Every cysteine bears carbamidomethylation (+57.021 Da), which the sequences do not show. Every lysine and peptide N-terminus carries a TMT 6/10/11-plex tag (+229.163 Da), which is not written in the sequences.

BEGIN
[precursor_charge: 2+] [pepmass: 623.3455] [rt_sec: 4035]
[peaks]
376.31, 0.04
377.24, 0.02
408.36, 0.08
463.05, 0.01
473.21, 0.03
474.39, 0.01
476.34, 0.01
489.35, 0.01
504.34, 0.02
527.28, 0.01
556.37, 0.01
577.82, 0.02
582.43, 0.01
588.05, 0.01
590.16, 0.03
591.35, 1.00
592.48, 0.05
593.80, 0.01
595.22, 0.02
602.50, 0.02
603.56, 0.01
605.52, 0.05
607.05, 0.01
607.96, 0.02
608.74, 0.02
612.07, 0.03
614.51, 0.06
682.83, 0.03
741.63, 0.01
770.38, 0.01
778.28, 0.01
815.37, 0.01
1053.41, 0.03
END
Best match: FVFM[Oxidation]LSTR, strong, 90%
Elemental formula: C55[13C]4H93N12[15N]O14S | Calculated mass: 1244.6790 Da | Precursor error: -2.1 ppm | Matched intensity: 6% | Protein: SWI/SNF-related matrix-associated actin-dependent regulator of chromatin subfamily A member 5 (Smarca5, Q91ZW3) | Location: 552-559 | Species: Mus musculus | Precursor neutral mass: 1244.676 Da | Residues whose order the peaks leave open: F1-R8
What each peak is:
b7-H2O: 1053.41
a3: 595.22
precursor-H2O^2+: 614.51

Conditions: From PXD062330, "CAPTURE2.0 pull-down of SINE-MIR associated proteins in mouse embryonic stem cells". The origin of the sample is Mus musculus. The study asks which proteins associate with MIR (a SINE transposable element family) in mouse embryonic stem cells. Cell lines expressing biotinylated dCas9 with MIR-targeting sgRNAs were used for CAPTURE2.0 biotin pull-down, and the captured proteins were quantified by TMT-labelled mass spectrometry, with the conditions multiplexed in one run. Recorded for this sample: strain: embryonic stem cells; material: cells; extract: CAPTURE2.0 biotin pull-down (biotinylated dCas9 with MIR-targeting sgRNAs). Protease used: trypsin. Measured on Orbitrap Eclipse (CID). MS2 resolution: low (0.5 m/z tolerance).